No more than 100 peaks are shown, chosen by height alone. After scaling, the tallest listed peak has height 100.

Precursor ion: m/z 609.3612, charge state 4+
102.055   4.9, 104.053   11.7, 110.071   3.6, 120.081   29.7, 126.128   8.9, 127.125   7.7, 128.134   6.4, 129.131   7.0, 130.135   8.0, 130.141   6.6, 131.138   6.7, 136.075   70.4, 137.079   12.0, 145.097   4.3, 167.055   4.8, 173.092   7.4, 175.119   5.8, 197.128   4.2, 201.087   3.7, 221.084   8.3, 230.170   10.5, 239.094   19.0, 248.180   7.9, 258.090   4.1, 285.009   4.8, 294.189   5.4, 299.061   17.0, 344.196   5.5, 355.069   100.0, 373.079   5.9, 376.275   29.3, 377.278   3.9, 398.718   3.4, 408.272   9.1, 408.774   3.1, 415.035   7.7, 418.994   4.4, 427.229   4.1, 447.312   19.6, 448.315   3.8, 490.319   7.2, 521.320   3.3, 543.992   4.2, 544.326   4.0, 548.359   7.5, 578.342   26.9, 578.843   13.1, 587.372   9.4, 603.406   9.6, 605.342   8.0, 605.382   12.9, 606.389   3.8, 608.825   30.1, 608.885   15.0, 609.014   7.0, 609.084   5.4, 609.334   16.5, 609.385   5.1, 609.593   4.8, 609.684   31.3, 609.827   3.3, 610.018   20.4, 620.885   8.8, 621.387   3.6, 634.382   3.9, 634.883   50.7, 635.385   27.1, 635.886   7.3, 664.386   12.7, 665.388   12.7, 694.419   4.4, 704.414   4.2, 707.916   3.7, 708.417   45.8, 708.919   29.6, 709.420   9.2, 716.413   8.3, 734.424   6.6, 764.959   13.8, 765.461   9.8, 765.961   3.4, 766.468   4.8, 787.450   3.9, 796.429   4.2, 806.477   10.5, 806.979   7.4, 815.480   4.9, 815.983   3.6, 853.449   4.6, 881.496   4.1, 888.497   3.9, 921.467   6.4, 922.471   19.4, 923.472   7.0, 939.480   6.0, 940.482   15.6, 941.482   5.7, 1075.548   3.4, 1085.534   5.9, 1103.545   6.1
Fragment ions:
376.275: y1
447.312: y2
548.359: y3
605.382: y4
734.424: y5
408.272: b3^2
521.320: b5^2
578.342: b6^2
634.883: b7^2
708.417: b8^2
764.959: b9^2
815.480: b10^2
587.372: y4-H2O
294.189: y4-H2O^2
716.413: y5-H2O
787.450: y6-H2O
888.497: y7-H2O
806.477: b10-H2O^2
102.055: imm. E
120.081: imm. F
230.170: whole tag
126.128: reporter
127.125: reporter
128.134: reporter
129.131: reporter
130.135: reporter
130.141: reporter
131.138: reporter
377.278: y1 M+1
408.774: b3^2 M+1
448.315: y2 M+1
578.843: b6^2 M+1
606.389: y4 M+1
635.385: b7^2 M+1
635.886: b7^2 M+2
708.919: b8^2 M+1
709.420: b8^2 M+2
765.461: b9^2 M+1
765.961: b9^2 M+2
806.979: b10-H2O^2 M+1
815.983: b10^2 M+1
Best match: [+229.1629]-DIK[+229.1629]PENIFITAEGTAK[+229.1629] - 99%
Formula: C102[13C]12H187N22[15N]3O32
Monoisotopic mass: 2433.4088 Da
Precursor error: +2.8 ppm
Stretches of unproven order: D1-K3, P4-E5
Further peaks fit a co-eluting peptide: [+229.1629]-LFLYDNQVDNK[+229.1629] [z=3] - b2 490.319, b3 603.406, y3 605.342, y4 704.414, b4 766.468, b5 881.496

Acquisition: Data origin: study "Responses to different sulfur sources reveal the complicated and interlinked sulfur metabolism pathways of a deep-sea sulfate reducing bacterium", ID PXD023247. Sample: Oceanidesulfovibrio marinus. Recorded for this sample: run type: fraction series; strain: CS1; material: cells. Peptides were produced with trypsin as the protease. The mass spectrometer used was Q Exactive Plus, with HCD as the fragmentation method.